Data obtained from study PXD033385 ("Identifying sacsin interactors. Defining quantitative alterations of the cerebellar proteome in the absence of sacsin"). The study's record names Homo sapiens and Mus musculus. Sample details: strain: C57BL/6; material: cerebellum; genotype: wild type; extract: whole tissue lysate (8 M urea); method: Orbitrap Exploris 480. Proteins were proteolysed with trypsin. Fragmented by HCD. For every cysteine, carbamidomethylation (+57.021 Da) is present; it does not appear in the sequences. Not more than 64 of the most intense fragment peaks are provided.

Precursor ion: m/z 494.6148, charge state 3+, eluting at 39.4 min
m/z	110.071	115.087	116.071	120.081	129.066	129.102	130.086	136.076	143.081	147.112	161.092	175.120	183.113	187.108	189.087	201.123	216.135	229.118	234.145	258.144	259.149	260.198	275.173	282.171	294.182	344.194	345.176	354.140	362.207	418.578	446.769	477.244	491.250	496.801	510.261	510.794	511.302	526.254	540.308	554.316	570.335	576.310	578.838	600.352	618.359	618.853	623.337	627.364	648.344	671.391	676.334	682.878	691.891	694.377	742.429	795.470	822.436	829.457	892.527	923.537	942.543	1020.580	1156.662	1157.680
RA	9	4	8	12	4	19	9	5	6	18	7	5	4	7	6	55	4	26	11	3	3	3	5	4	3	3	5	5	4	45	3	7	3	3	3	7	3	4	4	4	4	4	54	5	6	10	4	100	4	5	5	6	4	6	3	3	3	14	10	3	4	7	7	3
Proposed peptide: VEPPLRSVLEQSK
Reliability: almost certain
Mods: none
Molecular formula: C65H112N18O21
Mass error: -1.6 ppm
Taxon: Mus musculus
Order not fixed by the main ion series: P4-L9
Fragment matches: y1 = 147.112; y2 = 234.145; y3 = 362.207; y4 = 491.250; y10 = 1156.662; y10²⁺ = 578.838; y11²⁺ = 627.364; y11³⁺ = 418.578; y12²⁺ = 691.891; b2 = 229.118; y1-H2O = 129.102; y1-NH3 = 130.086; y2-H2O = 216.135; y3-H2O = 344.194; y3-NH3 = 345.176; y10-NH3²⁺ = 570.335; y11-H2O²⁺ = 618.359; y11-NH3²⁺ = 618.853; y12-H2O²⁺ = 682.878; a2 = 201.123; internal SV = 187.108